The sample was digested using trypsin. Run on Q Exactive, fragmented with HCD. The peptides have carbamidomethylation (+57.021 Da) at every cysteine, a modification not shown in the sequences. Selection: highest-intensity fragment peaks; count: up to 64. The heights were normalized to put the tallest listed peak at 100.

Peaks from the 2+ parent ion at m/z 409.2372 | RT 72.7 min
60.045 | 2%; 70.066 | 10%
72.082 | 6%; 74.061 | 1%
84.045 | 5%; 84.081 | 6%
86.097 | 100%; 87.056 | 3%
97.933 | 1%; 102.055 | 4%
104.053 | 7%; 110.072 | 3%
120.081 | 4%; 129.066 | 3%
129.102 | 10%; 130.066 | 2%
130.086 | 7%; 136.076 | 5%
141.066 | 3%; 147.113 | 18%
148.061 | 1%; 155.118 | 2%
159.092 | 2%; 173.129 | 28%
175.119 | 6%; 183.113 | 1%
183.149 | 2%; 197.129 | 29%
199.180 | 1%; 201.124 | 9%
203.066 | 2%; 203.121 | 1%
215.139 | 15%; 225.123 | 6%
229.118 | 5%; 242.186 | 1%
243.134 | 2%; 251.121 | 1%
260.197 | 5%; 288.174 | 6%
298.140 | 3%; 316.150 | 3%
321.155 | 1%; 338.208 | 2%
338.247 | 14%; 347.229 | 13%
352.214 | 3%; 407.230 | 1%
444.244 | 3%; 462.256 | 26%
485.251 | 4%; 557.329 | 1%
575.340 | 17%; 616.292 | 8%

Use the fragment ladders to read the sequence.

With a charge of 2+, the precursor at m/z 409.2372 amounts to 816.460 Da as a neutral molecule.

y series read C-terminus first; origin at water plus a proton (19.018):
y1 147.113: +128.095 = K
y2 260.197: +113.084 = L/I
y3 347.229: +87.032 = S
y4 462.256: +115.027 = D
y5 575.340: +113.084 = L/I
From: last y ion; to: whole peptide (MH+); difference: 242.13 = possibly E + L/I, or K + N

Putting the steps together: {242.13}LDSLK. This is not a full sequence. Leu and Ile weigh the same, so both are written L.

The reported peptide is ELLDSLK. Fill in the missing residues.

Gap 242.13 -> EL (242.127)
The whole peptide comes to 816.459 Da, against 816.460 measured.

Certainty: firm
Annotation: 60.045 -> imm(S), 84.045 -> imm(E-H2O), 84.081 -> imm(K-NH3), 86.097 -> imm(L/I), 102.055 -> a1, 129.102 -> y1-H2O, 130.086 -> y1-NH3, 147.113 -> y1, 173.129 -> int(SL-CO), 183.113 -> int(SL-H2O), 201.124 -> int(SL), 203.066 -> int(DS), 215.139 -> a2, 225.123 -> b2-H2O, 229.118 -> int(LD), 242.186 -> y2-H2O, 243.134 -> b2, 260.197 -> y2, 288.174 -> y5^2, 298.140 -> int(LDS-H2O), 316.150 -> int(LDS), 338.208 -> b3-H2O, 347.229 -> y3, 444.244 -> y4-H2O, 462.256 -> y4, 557.329 -> y5-H2O, 575.340 -> y5